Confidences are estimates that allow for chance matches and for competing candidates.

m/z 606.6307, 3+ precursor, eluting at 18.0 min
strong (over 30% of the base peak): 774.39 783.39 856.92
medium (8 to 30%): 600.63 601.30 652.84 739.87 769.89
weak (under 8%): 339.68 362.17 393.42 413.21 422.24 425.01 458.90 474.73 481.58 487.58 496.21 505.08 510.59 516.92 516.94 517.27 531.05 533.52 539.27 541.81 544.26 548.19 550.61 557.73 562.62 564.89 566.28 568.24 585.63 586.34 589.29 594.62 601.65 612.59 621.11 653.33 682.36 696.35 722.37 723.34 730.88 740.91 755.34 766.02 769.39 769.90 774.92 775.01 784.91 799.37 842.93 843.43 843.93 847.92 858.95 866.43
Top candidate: SRSFTSGPGARISSSSFS
ID confidence: high
Other candidates: nothing close
Intensity explained: 59%
Bonds covered: 7 of 17
Protein's organism: Mus musculus
Measured neutral mass: 1816.870 Da
Stretches of unproven order: S1-G7, P8-A10, R11-S13
Annotation:
362.17  b7++
474.73  b10++
496.21  y5-H2O+
539.27  y11-H2O++
544.26  b11-NH3++
600.63  p-H2O+++
652.84  b13++
696.35  b14++
723.34  b7+
730.88  b15-H2O++
739.87  b15++
774.39  b16-H2O++
783.39  b16++
847.92  b17-H2O++
856.92  b17++

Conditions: Sample: Mus musculus. Recorded for this sample: material: pancreas; extract: endogenous peptide extract. The spectra come from peptides that were not subjected to protease digestion. Instrument used: timsTOF HT.